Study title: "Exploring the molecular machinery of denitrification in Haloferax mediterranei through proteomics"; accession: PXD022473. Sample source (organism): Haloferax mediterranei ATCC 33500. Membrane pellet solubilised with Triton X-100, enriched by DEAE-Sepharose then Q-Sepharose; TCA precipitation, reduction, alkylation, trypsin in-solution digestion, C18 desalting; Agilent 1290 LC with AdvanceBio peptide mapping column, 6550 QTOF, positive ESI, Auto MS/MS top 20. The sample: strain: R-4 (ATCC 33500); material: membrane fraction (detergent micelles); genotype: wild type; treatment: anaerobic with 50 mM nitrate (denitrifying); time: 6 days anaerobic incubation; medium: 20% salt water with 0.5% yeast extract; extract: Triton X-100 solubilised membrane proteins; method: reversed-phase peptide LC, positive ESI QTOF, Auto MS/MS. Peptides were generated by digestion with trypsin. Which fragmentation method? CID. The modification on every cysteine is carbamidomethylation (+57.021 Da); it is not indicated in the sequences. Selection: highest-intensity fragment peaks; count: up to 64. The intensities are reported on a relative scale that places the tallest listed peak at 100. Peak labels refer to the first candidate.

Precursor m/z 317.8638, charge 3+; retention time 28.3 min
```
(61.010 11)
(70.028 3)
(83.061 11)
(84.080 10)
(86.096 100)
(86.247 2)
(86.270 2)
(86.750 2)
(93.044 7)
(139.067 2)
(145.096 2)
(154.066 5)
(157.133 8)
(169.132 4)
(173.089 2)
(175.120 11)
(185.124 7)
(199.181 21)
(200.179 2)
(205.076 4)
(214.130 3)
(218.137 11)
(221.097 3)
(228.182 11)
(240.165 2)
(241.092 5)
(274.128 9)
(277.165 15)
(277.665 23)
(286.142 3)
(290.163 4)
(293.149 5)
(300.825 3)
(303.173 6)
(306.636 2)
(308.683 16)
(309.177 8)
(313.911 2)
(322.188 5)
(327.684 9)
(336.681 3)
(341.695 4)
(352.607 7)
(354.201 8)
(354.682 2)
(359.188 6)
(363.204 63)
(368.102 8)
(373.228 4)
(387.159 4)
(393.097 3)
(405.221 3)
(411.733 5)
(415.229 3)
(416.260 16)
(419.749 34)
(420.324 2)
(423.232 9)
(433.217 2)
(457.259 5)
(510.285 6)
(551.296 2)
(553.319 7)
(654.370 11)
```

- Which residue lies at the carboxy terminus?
  Arginine, written R.

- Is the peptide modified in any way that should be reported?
  No, none to report.

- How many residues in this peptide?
  The peptide has 8 residues.

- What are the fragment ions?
  175.120 y1+ | 303.173 y2+ | 416.260 y3+ | 553.319 y4+ | 277.165 y4++ | 654.370 y5+ | 327.684 y5++ | 363.204 y6++ | 419.749 y7++ | 354.201 y6-H2O++ | 199.181 a2+ | 423.232 LATH internal | 86.096 L/I immonium

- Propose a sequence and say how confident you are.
  LLATHLQR
ID confidence: 99%

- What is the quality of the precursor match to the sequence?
  Theoretical m/z 317.8627; mass error +3.6 ppm.

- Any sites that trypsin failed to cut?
  No.